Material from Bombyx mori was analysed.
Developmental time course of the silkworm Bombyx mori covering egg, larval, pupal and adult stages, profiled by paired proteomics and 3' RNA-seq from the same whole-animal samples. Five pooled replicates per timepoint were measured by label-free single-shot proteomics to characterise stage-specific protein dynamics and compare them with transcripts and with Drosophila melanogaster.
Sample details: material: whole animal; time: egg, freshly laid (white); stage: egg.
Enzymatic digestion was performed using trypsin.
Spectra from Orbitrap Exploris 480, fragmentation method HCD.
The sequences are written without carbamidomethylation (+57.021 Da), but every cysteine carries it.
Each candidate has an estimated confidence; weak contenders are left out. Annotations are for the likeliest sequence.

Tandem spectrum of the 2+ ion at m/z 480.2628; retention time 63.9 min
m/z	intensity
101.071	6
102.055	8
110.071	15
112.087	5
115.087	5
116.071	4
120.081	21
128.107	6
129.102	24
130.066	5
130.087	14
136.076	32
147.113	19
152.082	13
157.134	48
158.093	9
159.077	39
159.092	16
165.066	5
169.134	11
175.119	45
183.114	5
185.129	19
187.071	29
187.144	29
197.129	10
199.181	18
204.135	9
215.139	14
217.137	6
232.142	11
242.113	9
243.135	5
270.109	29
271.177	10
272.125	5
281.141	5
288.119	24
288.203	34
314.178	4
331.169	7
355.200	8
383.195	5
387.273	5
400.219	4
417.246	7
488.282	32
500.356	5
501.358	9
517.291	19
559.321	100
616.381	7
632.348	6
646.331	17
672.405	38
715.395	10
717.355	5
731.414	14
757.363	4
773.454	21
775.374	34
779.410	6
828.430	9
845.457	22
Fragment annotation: 175.119: y1 | 288.203: y2 | 417.246: y3 | 488.282: y4 | 559.321: y5 | 672.405: y6 | 773.454: y7 | 187.071: b2 | 288.119: b3 | 158.093: y1-NH3 | 271.177: y2-NH3 | 400.219: y3-NH3 | 270.109: b3-H2O | 383.195: b4-H2O | 159.077: a2 | 157.134: internal-LA-CO | 185.129: internal-LA | 187.144: internal-TL-CO | 197.129: internal-TL-H2O | 215.139: internal-TL | 243.135: internal-EL | 272.125: internal-AAE | 102.055: imm(E) | 112.087: imm(R-NH3)
Peptide call: DATLAAELR
Conf.: very high
Molecular formula: C40H70N12O15; Monoisotopic mass: 958.5084 Da; Precursor mass error: +2.8 ppm; Matched intensity: 56%; Bond coverage: 7 of 8; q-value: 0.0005; Residues whose order the peaks leave open: D1-A2